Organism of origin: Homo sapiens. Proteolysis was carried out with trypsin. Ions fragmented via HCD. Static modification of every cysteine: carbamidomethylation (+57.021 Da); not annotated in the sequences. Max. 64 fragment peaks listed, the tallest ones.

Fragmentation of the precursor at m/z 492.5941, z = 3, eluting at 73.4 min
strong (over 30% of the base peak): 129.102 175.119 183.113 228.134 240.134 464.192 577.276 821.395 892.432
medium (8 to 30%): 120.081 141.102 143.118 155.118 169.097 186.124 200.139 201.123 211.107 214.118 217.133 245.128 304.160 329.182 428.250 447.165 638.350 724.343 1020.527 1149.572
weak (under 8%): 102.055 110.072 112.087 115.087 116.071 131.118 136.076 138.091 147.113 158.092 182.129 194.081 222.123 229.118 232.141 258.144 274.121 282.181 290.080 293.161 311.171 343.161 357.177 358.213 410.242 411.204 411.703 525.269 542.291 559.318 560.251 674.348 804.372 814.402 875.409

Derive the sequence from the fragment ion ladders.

Precursor m/z 492.5941, charge 3+, neutral mass 1474.760 Da.

The y series is read from the C-terminus and starts from water plus a proton (19.018):
y1 175.119: +156.101 = R
y2 304.160: +129.041 = E
y3 464.192: +160.032 = C(+57.02)
y4 577.276: +113.084 = L/I
y5 724.343: +147.067 = F
y6 821.395: +97.052 = P
y7 892.432: +71.037 = A
y8 1020.527: +128.095 = K
y9 1149.572: +129.045 = E
Delta (MH+ - last y): 326.20 = a gap that this step does not resolve

The steps fix {326.20}EKAPFLCER, where a mass stands for residues that they leave open. Any L could be I.

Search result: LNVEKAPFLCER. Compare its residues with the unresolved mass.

- LNV: calculated 326.195, observed 326.20
Calculated mass 1474.760 Da; observed 1474.760 Da.

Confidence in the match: 99%
Fragment annotation:
Imm-E	102.055
Imm-R-NH3	112.087
Imm-F	120.081
internal-AP-CO	141.102
y(1)-NH3	158.092
internal-AP	169.097
y(1)	175.119
internal-NV-CO	186.124
a(2)	200.139
internal-VE-CO	201.123
b(2)-NH3	211.107
internal-NV	214.118
internal-PF-CO	217.133
b(2)	228.134
internal-VE	229.118
internal-EK-H2O	240.134
internal-PF	245.128
internal-EK	258.144
internal-LC	274.121
internal-CE	290.080
y(2)	304.160
internal-EKA-H2O	311.171
internal-EKA	329.182
internal-NVE	343.161
internal-PFL	358.213
y(6)^2	411.204
y(6)^2 13C	411.703
internal-VEKA	428.250
y(3)-NH3	447.165
y(3)	464.192
y(4)-NH3	560.251
y(4)	577.276
b(6)-NH3	638.350
y(5)	724.343
y(6)-NH3	804.372
y(6)	821.395
y(7)-NH3	875.409
y(7)	892.432
y(8)	1020.527
y(9)	1149.572